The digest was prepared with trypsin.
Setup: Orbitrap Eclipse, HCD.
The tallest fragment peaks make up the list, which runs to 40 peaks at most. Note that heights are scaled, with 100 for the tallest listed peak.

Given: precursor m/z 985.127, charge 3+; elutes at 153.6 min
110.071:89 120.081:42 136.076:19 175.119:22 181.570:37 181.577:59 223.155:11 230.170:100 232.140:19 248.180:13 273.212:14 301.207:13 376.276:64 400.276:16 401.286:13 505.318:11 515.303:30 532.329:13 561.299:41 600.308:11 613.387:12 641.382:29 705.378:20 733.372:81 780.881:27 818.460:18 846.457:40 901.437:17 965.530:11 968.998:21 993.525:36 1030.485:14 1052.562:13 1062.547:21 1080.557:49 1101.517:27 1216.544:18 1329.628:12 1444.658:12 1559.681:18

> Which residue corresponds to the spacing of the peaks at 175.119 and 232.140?
The spacing of 57.021 matches glycine (G), whose residue mass is 57.021.

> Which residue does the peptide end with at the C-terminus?
Arginine (R)

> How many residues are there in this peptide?
Number of residues: 24.

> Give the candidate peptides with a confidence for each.
1. [TMT6plex]-AVDW[Dioxidation]IFSHIDDLDAEAAM[Oxidation]DISEGR (90%)

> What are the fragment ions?
m/z 110.071: immonium H
m/z 120.081: immonium F
m/z 175.119: y1
m/z 230.170: tag ion
m/z 232.140: y2
m/z 273.212: a1
m/z 301.207: b1
m/z 400.276: b2
m/z 515.303: b3
m/z 561.299: y5
m/z 600.308: b8-H2O(2+)
m/z 705.378: a4
m/z 733.372: b4
m/z 780.881: b11(2+)
m/z 818.460: a5
m/z 846.457: b5
m/z 901.437: y9-CH4SO
m/z 965.530: a6
m/z 993.525: b6
m/z 1030.485: b16(2+)
m/z 1052.562: a7
m/z 1062.547: b7-H2O
m/z 1080.557: b7
m/z 1101.517: y11-CH4SO
m/z 1216.544: y12-CH4SO
m/z 1329.628: y13-CH4SO
m/z 1444.658: y14-CH4SO
m/z 1559.681: y15-CH4SO

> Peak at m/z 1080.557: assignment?
The peak at m/z 1080.557 is the ion b7, which here means the first 7 residues (AVDWIFS), charge 1+.